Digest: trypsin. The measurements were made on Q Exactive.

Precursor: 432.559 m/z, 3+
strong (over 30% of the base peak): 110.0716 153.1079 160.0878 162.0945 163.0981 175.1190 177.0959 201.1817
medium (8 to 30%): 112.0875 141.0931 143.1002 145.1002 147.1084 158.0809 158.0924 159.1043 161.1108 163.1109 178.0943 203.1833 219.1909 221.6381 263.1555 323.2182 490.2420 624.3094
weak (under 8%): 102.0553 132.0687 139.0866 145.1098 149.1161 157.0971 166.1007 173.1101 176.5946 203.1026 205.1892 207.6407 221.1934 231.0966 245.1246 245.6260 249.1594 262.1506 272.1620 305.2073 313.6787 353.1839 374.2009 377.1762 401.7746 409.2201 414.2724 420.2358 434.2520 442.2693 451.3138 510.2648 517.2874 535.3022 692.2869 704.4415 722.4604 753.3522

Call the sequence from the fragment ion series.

The neutral mass is 1294.655 Da for the 3+ precursor at m/z 432.559.

y ladder (C-terminus first), start = water + proton (19.018):
y1 175.1190: +156.1012 = R
y2 262.1506: +87.0316 = S
y3 409.2201: +147.0695 = F
y4 510.2648: +101.0447 = T
y5 624.3094: +114.0446 = N
y6 753.3522: +129.0428 = E
MH+ minus the last y ion: 542.31 = maybe H + T, after taking off the terminal +304.21; order not shown

So far the sequence reads [gap 542.31]ENTFSR, with masses in place of the unread parts.

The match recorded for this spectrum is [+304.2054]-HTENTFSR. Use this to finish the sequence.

542.31: [+304.2054]-HT, 542.312 by calculation
Calculated mass 1294.657 Da; observed 1294.655 Da.

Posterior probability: 99%
Peak identities: 175.12 y1 +R, 262.15 y2 +S, 409.22 y3 +F, 510.26 y4 +T, 624.31 y5 +N, 753.35 y6 +E, 377.18 y6++, 442.27 b1 +[+304.2054]-H, 221.64 b1++, 272.16 b2++ +T, 158.09 y1-NH3, 245.12 y2-NH3, 263.16 b2-H2O++, 414.27 a1, 102.06 immonium E, 110.07 immonium H, 112.09 immonium R-NH3